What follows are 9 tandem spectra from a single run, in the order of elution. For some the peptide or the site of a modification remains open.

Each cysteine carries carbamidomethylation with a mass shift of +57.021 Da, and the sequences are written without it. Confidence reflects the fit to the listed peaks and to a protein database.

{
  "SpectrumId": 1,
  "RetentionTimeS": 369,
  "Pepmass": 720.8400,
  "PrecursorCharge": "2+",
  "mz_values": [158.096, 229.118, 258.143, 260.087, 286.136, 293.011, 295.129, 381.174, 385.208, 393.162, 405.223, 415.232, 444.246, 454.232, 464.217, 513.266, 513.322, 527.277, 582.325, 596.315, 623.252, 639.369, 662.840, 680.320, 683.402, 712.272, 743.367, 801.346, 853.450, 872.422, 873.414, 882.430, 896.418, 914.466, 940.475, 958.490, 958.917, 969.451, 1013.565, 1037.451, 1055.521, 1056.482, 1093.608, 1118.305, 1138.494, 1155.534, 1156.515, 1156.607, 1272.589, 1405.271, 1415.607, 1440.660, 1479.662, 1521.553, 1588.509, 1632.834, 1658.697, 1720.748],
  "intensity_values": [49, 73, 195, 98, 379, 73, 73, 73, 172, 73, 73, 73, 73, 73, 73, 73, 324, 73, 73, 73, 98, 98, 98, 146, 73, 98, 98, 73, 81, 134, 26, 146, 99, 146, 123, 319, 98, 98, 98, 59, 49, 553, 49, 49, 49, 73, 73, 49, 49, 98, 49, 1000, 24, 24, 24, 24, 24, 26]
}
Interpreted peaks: 158.096 = y1-NH3; 258.143 = a3; 286.136 = b3; 385.208 = b4; 454.232 = b5-H2O; 513.322 = y4; 582.325 = y5-H3PO4; 680.320 = y5; 743.367 = b8-H2O; 882.430 = y7; 958.490 = y9-H3PO4; 969.451 = y8; 1056.482 = y9; 1138.494 = b11; 1155.534 = y10
Peptide matches:
- DGLVSSTTS[Phospho]PLQR - 95%
Calculated mass: 1439.6657 Da
Cleavages seen: 7 of 12

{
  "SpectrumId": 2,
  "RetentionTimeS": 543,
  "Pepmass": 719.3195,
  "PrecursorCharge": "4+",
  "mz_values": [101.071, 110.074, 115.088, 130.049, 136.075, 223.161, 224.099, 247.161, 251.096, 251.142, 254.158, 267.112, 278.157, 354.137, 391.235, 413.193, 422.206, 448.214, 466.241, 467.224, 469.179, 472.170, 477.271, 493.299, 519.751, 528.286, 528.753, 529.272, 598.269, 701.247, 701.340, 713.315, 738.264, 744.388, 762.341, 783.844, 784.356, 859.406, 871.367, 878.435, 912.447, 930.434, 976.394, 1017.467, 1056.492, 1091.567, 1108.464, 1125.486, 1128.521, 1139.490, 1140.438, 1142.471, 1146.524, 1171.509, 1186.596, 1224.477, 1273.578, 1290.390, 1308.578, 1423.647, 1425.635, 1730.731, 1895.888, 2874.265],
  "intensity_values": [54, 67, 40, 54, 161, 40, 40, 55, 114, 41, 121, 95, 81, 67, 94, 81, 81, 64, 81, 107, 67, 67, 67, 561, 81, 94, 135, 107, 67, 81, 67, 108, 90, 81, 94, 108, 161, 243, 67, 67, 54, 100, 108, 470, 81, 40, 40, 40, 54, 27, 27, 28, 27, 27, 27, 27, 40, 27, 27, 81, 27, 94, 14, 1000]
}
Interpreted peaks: 101.071 = imm. Q; 110.074 = imm. H; 136.075 = imm. Y; 254.158 = b2; 278.157 = y2; 391.235 = y3; 467.224 = int. SEHL; 493.299 = b4-H3PO4; 528.753 = b9-H3PO4++; 783.844 = b13++; 859.406 = y7; 930.434 = y8; 1017.467 = y9; 1056.492 = b9-H3PO4; 1128.521 = y10-NH3; 1224.477 = y21-NH3++; 1308.578 = y11; 2874.265 = prec
Peptide matches:
- RPRT[Phospho]PPSTT[Phospho]PTVDYQSADSEHLMK - 50%
- RPRT[Phospho]PPS[Phospho]TTPTVDYQSADSEHLMK - 20%
- RPRT[Phospho]PPST[Phospho]TPTVDYQSADSEHLMK - 15%
- other - 15%
Positional isomers that this scan does not fully resolve.

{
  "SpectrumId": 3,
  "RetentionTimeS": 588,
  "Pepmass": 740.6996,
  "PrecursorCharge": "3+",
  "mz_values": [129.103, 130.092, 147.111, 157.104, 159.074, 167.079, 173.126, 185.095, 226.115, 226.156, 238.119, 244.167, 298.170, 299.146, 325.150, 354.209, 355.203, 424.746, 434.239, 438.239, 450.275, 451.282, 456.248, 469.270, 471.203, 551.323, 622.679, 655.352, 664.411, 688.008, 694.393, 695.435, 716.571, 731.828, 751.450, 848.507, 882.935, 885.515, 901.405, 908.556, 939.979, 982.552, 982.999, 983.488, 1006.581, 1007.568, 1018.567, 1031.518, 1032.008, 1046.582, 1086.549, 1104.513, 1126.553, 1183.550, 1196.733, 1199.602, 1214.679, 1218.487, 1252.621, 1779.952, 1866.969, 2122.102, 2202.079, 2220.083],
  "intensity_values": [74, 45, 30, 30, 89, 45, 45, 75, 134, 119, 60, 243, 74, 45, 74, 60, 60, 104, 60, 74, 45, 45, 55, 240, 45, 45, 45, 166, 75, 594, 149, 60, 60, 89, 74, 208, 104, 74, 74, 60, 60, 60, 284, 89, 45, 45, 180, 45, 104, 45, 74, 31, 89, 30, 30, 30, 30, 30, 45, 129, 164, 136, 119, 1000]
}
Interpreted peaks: 129.103 = y1-H2O; 147.111 = y1; 159.074 = b2; 226.156 = y2-H2O; 238.119 = b3-H2O; 244.167 = y2; 325.150 = b4-H2O; 355.203 = y3-NH3; 438.239 = b5-H2O; 456.248 = b5; 469.270 = y4; 882.935 = y15++; 901.405 = y8-NH3; 939.979 = b18-H3PO4++; 982.999 = y17++; 1006.581 = b10-H3PO4; 1018.567 = y10-H3PO4; 1031.518 = y18++; 1086.549 = b10-H2O; 1199.602 = y11-H3PO4; 1779.952 = y16-H3PO4; 1866.969 = y17-H3PO4; 2220.083 = prec
Peptide matches:
- GTPSLTPRLT[Phospho]PTGS[Phospho]PKPQPK - 45%
- GTPSLT[Phospho]PRLTPTGS[Phospho]PKPQPK - 30%
- GTPSLTPRLT[Phospho]PT[Phospho]GSPKPQPK - 5%
- other - 20%
Positional isomers that this scan does not fully resolve.

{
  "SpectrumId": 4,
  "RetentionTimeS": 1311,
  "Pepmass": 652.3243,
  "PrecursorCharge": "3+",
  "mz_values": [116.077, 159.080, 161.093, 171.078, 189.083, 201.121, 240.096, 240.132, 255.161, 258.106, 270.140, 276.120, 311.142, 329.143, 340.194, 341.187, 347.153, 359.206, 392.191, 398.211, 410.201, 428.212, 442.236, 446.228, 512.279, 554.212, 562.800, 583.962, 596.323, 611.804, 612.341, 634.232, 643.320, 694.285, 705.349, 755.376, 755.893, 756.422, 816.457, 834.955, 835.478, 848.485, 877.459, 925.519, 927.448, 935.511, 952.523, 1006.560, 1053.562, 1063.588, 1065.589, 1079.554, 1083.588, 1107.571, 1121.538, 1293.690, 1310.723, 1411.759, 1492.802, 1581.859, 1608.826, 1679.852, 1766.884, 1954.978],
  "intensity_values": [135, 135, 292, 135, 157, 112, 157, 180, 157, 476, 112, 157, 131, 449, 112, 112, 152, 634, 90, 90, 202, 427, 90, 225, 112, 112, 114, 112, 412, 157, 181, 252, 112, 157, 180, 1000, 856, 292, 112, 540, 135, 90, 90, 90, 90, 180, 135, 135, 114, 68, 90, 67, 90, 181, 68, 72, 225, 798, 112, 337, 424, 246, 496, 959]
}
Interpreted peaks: 161.093 = a2; 171.078 = b2-H2O; 258.106 = b3-H2O; 276.120 = b3; 329.143 = b4-H2O; 341.187 = y3-H2O; 347.153 = b4; 359.206 = y3; 428.212 = b5-H2O; 446.228 = b5; 512.279 = y10-H3PO4++; 596.323 = y6-H3PO4; 611.804 = y11++; 612.341 = y12-H3PO4++; 694.285 = y6; 755.376 = y14++; 834.955 = y17-H3PO4++; 927.448 = y18++; 952.523 = y9-H3PO4; 1121.538 = y10; 1310.723 = y13-H3PO4; 1411.759 = b15-H2O; 1581.859 = y16-H3PO4; 1608.826 = y15; 1679.852 = y16; 1766.884 = y17
Peptide matches:
- TSSAVTSVTASLRPAS[Phospho]PSR - 98%
Calculated mass: 1953.9521 Da
Cleavages seen: 9 of 18

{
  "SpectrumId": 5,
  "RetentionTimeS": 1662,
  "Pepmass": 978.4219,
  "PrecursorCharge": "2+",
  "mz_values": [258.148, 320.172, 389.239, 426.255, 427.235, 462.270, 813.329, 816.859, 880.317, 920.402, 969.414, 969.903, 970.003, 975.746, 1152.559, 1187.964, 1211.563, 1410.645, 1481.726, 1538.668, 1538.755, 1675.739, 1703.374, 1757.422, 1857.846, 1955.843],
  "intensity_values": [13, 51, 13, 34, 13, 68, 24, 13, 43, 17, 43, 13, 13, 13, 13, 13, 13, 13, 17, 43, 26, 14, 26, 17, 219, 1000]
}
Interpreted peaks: 258.148 = y2-H2O; 320.172 = b3-H3PO4; 389.239 = y3; 969.414 = prec-H2O++; 969.903 = prec-NH3++; 1152.559 = y10; 1410.645 = y12; 1538.668 = y14; 1675.739 = y15; 1955.843 = prec
Peptide matches:
- S[Phospho]LHGAEESGNFTQELEK - 90%
Calculated mass: 1954.8310 Da
Cleavages seen: 5 of 16

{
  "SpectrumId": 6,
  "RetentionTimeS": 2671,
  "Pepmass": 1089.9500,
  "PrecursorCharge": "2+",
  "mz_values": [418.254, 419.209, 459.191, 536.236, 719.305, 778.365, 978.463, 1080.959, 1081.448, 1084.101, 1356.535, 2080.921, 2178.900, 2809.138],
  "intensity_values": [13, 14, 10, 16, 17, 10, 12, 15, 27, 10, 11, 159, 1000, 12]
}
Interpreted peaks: 419.209 = b3; 536.236 = y4; 719.305 = b6; 778.365 = y6; 978.463 = y8; 1080.959 = prec-H2O++; 1081.448 = prec-NH3++; 2178.900 = prec
Peptide matches:
- RFDNGETVS[Phospho]DAELEMEEK - 55%
- RFDNGET[Phospho]VSDAELEMEEK - 35%
Positional isomers that this scan does not fully resolve.

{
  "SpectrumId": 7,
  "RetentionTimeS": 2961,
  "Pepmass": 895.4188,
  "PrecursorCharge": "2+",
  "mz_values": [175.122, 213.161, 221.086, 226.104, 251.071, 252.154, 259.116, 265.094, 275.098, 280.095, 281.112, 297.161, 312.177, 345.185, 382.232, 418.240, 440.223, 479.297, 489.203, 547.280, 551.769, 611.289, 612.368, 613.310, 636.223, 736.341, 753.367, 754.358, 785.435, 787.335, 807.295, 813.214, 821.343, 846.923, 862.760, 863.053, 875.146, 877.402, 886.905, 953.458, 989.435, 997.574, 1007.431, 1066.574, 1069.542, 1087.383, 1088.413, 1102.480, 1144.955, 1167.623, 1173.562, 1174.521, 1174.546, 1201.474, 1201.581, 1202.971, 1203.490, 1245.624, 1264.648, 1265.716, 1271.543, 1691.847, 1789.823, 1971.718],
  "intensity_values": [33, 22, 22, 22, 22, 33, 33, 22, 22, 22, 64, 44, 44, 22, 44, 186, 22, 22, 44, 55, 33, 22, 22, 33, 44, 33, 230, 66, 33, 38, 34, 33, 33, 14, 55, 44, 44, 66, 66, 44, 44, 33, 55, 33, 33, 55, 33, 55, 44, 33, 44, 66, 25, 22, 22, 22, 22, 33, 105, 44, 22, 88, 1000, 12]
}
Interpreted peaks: 175.122 = y1; 297.161 = b3-H3PO4; 312.177 = y2; 736.341 = y7-NH3; 753.367 = y7; 886.905 = prec-NH3++; 1066.574 = y10; 1167.623 = y11; 1264.648 = y12
Peptide matches:
- LNS[Phospho]MPTLSIPSAGEHR - 90%
Calculated mass: 1788.8230 Da
Cleavages seen: 6 of 15

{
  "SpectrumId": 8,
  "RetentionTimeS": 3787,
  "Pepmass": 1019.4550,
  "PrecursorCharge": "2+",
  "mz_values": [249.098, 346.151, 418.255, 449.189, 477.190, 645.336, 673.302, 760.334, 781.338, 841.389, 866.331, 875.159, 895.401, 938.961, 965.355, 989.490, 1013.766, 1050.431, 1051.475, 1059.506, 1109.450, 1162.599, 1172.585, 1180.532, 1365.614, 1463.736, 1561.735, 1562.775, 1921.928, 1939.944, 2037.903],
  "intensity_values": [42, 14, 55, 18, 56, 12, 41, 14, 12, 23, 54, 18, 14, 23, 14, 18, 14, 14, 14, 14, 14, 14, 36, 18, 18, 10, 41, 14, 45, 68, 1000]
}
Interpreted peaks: 249.098 = b2; 346.151 = b3; 477.190 = b4; 673.302 = b6; 760.334 = b7; 841.389 = b8-H2O; 866.331 = y8; 895.401 = y17++; 1050.431 = y10; 1059.506 = b10; 1172.585 = b11; 1365.614 = y13; 1463.736 = y15-H3PO4; 1561.735 = y15; 2037.903 = prec
Peptide matches:
- [Gln->pyro-Glu]-QHPMPVSVEAIGSSSS[Phospho]SFK - 20%
- [Gln->pyro-Glu]-QHPMPVSVEAIGSSSSS[Phospho]FK - 20%
- [Gln->pyro-Glu]-QHPMPVSVEAIGSSS[Phospho]SSFK - 15%
- [Gln->pyro-Glu]-QHPMPVSVEAIGSS[Phospho]SSSFK - 15%
- other - 30%
Positional isomers that this scan does not fully resolve.

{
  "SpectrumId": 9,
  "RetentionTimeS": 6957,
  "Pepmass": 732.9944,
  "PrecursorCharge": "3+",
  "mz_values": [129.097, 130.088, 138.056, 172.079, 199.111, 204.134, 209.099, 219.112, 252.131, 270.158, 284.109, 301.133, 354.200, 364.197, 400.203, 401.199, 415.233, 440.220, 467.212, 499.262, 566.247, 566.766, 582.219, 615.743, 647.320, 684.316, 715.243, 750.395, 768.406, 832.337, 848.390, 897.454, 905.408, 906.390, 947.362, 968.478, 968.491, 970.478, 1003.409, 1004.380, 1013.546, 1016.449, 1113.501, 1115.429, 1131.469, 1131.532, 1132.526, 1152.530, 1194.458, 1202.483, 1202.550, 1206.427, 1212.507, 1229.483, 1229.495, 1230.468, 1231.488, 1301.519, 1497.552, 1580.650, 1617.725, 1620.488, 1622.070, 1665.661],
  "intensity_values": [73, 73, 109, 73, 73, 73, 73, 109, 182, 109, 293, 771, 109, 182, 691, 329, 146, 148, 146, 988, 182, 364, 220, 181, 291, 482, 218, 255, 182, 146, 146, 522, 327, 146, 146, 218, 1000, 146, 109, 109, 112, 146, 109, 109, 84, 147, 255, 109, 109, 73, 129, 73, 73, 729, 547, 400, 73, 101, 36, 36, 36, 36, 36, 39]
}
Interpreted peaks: 130.088 = y1-NH3; 204.134 = y2; 301.133 = b2; 400.203 = b3; 415.233 = y4; 440.220 = b8-H2O++; 499.262 = b4; 566.247 = y11-H3PO4++; 582.219 = y5; 647.320 = y6-H3PO4; 750.395 = b7-H2O; 768.406 = b7; 832.337 = y7; 848.390 = y8-H3PO4; 897.454 = b8; 905.408 = y9-H3PO4; 968.478 = b9; 1202.550 = y12-H3PO4; 1229.483 = y11
Peptide matches:
- YHVVPATEAPEGNSYS[Phospho]PNGK - 98%
Calculated mass: 2195.9525 Da
Cleavages seen: 10 of 19

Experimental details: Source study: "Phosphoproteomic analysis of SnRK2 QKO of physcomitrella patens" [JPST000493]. Sample conditions: organism: Physcomitrella patens. The protease here was trypsin. Run on TripleTOF 5600.